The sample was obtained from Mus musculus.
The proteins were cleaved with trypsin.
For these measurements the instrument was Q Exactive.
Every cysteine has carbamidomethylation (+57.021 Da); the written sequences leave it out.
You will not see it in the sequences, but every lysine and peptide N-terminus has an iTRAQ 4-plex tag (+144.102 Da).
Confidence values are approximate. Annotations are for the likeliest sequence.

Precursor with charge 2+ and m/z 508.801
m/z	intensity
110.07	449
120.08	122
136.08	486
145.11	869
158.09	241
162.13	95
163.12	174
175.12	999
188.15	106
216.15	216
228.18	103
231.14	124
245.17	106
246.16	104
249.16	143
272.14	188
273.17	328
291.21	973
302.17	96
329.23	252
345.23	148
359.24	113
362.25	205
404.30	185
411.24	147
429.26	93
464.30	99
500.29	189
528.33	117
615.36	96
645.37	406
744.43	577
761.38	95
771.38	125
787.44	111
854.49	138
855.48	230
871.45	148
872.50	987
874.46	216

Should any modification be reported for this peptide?
None to report.

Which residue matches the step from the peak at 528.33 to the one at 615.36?
Delta = 87.03; match: serine (S) (residue mass 87.03).

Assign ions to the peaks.
145.11: tag ion | 158.09: y1-NH3 | 175.12: y1 | 245.17: a1 | 272.14: y2-NH3 | 273.17: b1 | 411.24: b3-H2O | 429.26: b3 | 500.29: precursor-NH3^2 | 528.33: b4 | 615.36: b5 | 645.37: y6 | 744.43: y7

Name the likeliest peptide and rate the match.
QVGVSLNR, probability 99%

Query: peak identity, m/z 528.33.
m/z 528.33, ion b4, the first 4 residues (QVGV), charge 1+.

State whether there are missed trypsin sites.
None present.

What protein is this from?
Phosphatidate phosphatase LPIN1 (Lpin1, Q91ZP3), residues 844 to 851.

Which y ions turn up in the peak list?
y1, y6 and y7.